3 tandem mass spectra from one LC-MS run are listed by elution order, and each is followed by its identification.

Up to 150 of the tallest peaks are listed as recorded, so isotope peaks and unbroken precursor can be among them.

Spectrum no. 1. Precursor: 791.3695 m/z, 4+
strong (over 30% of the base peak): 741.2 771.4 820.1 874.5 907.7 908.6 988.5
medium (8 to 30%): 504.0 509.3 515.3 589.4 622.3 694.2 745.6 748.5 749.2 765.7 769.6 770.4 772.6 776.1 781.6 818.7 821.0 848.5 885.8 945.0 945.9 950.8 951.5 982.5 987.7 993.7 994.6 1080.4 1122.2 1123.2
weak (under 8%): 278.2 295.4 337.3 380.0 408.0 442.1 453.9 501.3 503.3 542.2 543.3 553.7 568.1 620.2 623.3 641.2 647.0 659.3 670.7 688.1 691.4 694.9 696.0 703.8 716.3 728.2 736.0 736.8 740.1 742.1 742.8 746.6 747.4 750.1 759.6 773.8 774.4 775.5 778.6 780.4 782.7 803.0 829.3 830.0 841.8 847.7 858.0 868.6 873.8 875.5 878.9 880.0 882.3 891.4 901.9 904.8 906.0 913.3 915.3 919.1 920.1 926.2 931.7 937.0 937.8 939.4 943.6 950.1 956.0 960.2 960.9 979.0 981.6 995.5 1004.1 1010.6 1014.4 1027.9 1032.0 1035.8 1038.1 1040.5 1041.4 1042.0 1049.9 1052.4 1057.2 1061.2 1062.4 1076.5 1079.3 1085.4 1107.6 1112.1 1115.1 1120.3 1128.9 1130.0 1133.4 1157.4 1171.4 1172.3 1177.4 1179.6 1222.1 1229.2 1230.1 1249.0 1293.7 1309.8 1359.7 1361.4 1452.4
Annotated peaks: y3 +PSK[Label:13C(6)] at 337.3, y5 +TA at 509.3, y6 +I at 622.3, y7 +H at 759.6, y11^2 at 589.4, y19^2 at 1122.2, y19^3 at 748.5, y20^3 +V at 781.6, y21^3 +D at 820.1, y22^3 +Y at 874.5, y23^3 +T at 907.7, y24^3 +E at 950.8, b4 at 442.1, b5 +T at 543.3, y9-NH3 at 988.5, y14^3 or a5 at 515.3, b16^2 or y25^3 at 993.7, y6 M+1 at 623.3
Assignment: SPQETYDVYC[Carbamidomethyl]YVDHLDGDVFHITAPSK[Label:13C(6)]
Reliability: confident, 99%
Molecular formula: C135[13C]6H202N34O47S
Monoisotopic mass: 3161.4384 Da
Species: Mus musculus

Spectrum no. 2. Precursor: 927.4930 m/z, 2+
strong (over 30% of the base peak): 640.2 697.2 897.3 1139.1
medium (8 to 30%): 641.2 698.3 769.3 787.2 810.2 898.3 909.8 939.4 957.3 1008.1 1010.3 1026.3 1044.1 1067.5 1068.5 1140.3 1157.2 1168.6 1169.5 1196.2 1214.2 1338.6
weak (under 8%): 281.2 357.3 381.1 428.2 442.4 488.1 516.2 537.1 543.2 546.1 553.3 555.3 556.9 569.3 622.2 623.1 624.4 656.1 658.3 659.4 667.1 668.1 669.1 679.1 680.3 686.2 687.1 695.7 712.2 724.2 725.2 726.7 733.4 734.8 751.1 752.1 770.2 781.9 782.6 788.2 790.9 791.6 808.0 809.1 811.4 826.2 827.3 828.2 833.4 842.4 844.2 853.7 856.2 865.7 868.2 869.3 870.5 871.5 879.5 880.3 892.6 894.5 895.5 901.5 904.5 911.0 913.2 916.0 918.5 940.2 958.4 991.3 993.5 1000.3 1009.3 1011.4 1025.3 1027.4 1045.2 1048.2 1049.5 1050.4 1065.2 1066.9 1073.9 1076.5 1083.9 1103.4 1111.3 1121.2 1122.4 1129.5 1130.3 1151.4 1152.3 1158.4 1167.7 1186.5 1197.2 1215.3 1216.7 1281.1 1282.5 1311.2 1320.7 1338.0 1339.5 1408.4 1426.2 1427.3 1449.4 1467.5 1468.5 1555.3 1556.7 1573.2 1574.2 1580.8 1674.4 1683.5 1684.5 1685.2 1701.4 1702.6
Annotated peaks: y3 +FQK[Label:13C(6)] at 428.2, y5 +PD at 640.2, y6 +G at 697.2, y7 +I at 810.2, y8 +S at 897.3, y9 +L at 1010.3, y10 +G at 1067.5, y11 +T at 1168.6, y13 +GL at 1338.6, y14 +E at 1467.5, y15^2 +I at 790.9, b4 at 516.2, b6 +GL at 686.2, b7 +T at 787.2, b8 +G at 844.2, b9 +L at 957.3, b10 +S at 1044.1, b11 +I at 1157.2, y10-H2O at 1049.5, b6-H2O at 668.1, b7-H2O at 769.3, b8-H2O at 826.2, b9-H2O at 939.4, b10-H2O at 1026.3, a4 at 488.1, y5 M+1 at 641.2, b6-H2O M+1 at 669.1, b6 M+1 at 687.1, y6 M+1 at 698.3, b7-H2O M+1 at 770.2, b7 M+1 at 788.2, y7 M+1 at 811.4, b8-H2O M+1 at 827.3, y8 M+1 at 898.3, b9-H2O M+1 at 940.2, b9 M+1 at 958.4, y9 M+1 at 1011.4, b10-H2O M+1 at 1027.4, b10 M+1 at 1045.2, y10-H2O M+1 at 1050.4, y10 M+1 at 1068.5, b11 M+1 at 1158.4, y11 M+1 at 1169.5, y13 M+1 at 1339.5, y14 M+1 at 1468.5
Assignment: SWIEGLTGLSIGPDFQK[Label:13C(6)]
Reliability: confident, 99%
Molecular formula: C79[13C]6H130N20O26
Monoisotopic mass: 1852.9666 Da
Species: Mus musculus

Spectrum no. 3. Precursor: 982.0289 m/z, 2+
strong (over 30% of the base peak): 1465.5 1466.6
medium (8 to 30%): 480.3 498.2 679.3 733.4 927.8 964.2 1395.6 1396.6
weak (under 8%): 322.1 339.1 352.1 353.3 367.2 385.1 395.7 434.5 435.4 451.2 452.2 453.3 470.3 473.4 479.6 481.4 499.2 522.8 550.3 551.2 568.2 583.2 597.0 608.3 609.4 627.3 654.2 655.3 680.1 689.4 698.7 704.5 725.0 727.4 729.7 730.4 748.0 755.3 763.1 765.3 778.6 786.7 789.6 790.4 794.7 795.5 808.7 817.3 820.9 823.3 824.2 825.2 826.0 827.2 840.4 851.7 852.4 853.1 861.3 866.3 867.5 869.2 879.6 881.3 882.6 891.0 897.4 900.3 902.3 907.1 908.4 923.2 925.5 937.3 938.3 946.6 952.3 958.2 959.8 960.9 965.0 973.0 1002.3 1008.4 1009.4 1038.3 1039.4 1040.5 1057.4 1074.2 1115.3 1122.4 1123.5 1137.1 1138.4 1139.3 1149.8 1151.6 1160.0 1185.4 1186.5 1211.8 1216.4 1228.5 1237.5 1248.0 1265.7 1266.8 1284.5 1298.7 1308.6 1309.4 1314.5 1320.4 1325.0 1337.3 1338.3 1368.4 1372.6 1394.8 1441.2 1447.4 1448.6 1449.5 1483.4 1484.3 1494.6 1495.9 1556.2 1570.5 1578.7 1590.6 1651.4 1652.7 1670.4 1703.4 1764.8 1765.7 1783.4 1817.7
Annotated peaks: y4 at 608.3, y5 +A at 679.3, y6 +V at 778.6, y9 +NTE at 1122.4, y12 +PMD at 1465.5, y12^2 at 733.4, y14^2 +TI at 840.4, b5 at 498.2, y12-NH3 at 1448.6, b4-H2O at 367.2, b10-H2O at 1038.3, y3 or b5-H2O at 480.3, precursor-H2O^2 at 973.0, b5 M+1 at 499.2, y4 M+1 at 609.4, y5 M+1 at 680.1, y9 M+1 at 1123.5, y12-NH3 M+1 at 1449.5, y12 M+1 at 1466.6
Assignment: GLLTIPMDNTEVAQWLR[Label:13C(6)]
Reliability: confident, 99%
Molecular formula: C81[13C]6H141N23O26S
Monoisotopic mass: 1962.0340 Da
Species: Mus musculus

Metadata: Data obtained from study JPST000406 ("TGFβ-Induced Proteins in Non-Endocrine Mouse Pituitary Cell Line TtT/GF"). Origin (species): Mus musculus. Digest: trypsin. Recorded on LTQ Orbitrap. Fragment m/z values are accurate only to about 0.5.